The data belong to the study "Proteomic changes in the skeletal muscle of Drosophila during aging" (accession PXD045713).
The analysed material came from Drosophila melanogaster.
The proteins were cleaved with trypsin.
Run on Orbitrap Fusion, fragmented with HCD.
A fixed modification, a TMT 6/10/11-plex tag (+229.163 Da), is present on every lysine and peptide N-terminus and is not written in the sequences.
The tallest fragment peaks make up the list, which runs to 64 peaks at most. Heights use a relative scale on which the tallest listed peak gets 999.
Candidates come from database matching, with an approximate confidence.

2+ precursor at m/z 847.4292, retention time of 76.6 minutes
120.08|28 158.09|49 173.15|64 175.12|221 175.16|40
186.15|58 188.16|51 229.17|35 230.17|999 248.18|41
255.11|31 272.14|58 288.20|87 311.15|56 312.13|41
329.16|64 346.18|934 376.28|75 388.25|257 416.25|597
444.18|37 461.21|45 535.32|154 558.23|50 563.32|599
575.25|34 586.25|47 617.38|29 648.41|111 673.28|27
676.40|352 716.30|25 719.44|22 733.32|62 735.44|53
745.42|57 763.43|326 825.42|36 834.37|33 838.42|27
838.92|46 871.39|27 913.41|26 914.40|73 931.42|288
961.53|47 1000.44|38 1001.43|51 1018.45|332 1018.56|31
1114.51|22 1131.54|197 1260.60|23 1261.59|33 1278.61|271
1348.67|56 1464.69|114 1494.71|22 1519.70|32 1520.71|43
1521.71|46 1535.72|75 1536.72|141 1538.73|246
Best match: WFISPTGTNDGNR
Confidence: secure, 99%
Other contenders: nothing close
Mods: only the fixed ones
Chemical formula: C72[13C]4H113N20[15N]O23
Calculated monoisotopic mass: 1692.8423 Da
Mass error: +0.9 ppm
Explained intensity: 82%
Backbone bonds with an ion: 11 of 12
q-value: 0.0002
Taxon: Drosophila melanogaster
Fragment annotation: [(120.08, "imm. F"), (158.09, "y1-NH3"), (175.12, "y1"), (230.17, "intact tag"), (272.14, "y2-NH3"), (329.16, "y3-NH3"), (346.18, "y3"), (388.25, "a1"), (416.25, "b1"), (444.18, "y4-NH3"), (461.21, "y4"), (535.32, "a2"), (558.23, "y5-NH3"), (563.32, "b2"), (575.25, "y5"), (586.25, "internal-PTGTND"), (648.41, "a3"), (676.40, "b3"), (716.30, "y7-NH3"), (733.32, "y7"), (735.44, "a4"), (745.42, "b4-H2O"), (763.43, "b4"), (834.37, "y8"), (838.42, "parent-H2O²⁺"), (838.92, "parent-NH3²⁺"), (913.41, "y9-H2O"), (914.40, "y9-NH3"), (931.42, "y9"), (961.53, "b6"), (1000.44, "y10-H2O"), (1001.43, "y10-NH3"), (1018.45, "y10"), (1018.56, "b7"), (1114.51, "y11-NH3"), (1131.54, "y11"), (1260.60, "y12-H2O"), (1261.59, "y12-NH3"), (1278.61, "y12"), (1348.67, "b10")]